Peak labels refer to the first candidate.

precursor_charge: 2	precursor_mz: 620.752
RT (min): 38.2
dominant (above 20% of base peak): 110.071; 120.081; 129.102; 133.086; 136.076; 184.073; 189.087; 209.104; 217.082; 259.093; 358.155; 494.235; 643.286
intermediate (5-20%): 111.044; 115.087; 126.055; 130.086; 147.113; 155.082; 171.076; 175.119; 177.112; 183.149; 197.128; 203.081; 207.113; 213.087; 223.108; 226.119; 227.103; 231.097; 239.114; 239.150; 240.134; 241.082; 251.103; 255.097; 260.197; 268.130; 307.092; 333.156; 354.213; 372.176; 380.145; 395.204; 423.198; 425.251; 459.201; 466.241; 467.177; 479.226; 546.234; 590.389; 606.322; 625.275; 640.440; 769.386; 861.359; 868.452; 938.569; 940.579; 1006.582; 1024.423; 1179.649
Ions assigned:
358.16,y3
459.20,y4
546.23,y5
643.29,y6
861.36,y8
1024.42,y9
217.08,b2
380.15,b3
467.18,b4
625.28,y6-18
189.09,a2
423.20,int PSTH
494.24,int PSTHA
110.07,imm(H)
136.08,imm(Y)
Possible identities:
* SEYSMPSTHAM (secure, 99%)
Mods: none; Elemental formula: C51H77N13O19S2; Bonds covered: 7 of 10; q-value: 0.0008; Taxon: Homo sapiens; Measured neutral mass: 1239.489 Da; Stretches of unproven order: S1-E2, H9-M11

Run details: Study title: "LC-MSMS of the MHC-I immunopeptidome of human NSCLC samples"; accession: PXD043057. The sample material stems from Homo sapiens. Recorded for this sample: material: lung tumor tissue; clinical group: non-small cell lung carcinoma; extract: MHC class I immunoprecipitation (W6/32), eluted peptides. No protease was used to prepare these peptides. Instrument used: orbitrap.